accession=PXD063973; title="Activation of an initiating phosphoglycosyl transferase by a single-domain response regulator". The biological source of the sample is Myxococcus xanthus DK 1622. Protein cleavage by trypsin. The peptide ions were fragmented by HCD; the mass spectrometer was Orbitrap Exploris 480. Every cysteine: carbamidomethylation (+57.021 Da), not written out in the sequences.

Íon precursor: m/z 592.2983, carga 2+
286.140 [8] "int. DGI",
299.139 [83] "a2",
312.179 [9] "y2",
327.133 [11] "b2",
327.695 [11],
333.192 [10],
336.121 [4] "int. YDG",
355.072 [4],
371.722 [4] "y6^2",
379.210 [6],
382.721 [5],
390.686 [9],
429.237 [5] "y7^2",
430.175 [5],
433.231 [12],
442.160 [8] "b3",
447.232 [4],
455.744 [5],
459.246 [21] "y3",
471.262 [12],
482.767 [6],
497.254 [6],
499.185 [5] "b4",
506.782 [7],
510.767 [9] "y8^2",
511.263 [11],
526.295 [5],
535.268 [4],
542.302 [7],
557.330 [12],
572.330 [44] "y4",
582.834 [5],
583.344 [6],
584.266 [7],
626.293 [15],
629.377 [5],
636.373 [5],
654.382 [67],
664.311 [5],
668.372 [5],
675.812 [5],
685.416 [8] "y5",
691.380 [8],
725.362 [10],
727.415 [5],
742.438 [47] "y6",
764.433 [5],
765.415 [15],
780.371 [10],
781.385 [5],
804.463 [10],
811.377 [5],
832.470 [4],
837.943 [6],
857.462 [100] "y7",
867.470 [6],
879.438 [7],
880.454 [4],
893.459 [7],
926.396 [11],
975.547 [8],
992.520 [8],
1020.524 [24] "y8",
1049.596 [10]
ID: YYDGIIFHR, probability 0.99
Mods: none
Elemental formula: C57H78N14O14
Backbone bonds with an ion: 7 of 8
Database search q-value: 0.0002
Source protein: Peptidyl-prolyl cis-trans isomerase (MXAN_3764, Q1D5X7)
Location: 78-86
Taxon: Myxococcus xanthus
Precursor neutral mass: 1182.582 Da
Specificity: one end was not made by the enzyme